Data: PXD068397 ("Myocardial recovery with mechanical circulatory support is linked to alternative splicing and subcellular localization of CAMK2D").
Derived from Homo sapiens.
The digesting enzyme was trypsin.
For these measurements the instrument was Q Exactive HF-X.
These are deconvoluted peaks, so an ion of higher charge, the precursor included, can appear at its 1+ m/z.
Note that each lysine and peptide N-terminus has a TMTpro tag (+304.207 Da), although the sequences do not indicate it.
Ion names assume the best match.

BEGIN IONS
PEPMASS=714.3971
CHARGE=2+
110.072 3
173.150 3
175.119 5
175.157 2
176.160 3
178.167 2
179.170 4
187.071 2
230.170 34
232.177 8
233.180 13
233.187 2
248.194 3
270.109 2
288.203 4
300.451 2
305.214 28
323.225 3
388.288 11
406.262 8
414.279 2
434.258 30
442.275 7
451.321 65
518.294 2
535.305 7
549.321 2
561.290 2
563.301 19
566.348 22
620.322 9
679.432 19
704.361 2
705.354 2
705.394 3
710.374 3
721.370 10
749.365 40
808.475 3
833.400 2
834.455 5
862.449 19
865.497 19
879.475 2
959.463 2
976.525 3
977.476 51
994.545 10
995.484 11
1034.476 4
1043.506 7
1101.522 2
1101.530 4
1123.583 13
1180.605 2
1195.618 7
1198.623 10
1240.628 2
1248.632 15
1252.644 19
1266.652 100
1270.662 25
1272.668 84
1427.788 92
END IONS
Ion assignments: whole tag 305.214; a1 406.262; b1 434.258; y1 451.321; a2 535.305; y2-NH3 549.321; b2 563.301; y2 566.348; b3 620.322; y3 679.432; p-H2O²⁺ 705.394; a4 721.370; b4 749.365; y4 808.475; a5 834.455; b5 862.449; y5 865.497; b6-H2O 959.463; y6-H2O 976.525; b6 977.476; y6 994.545; p 1427.788
Leading candidate: EEGELDK
Posterior probability: 0.99
Molecular formula: C49[13C]14H104N10[15N]4O22; Theoretical neutral mass: 1426.7801 Da; Error: -0.3 ppm; Intensity explained: 52%; Source protein: Titin (TTN, Q8WZ42); Residues: 16068-16074; Order not shown by the fragments: none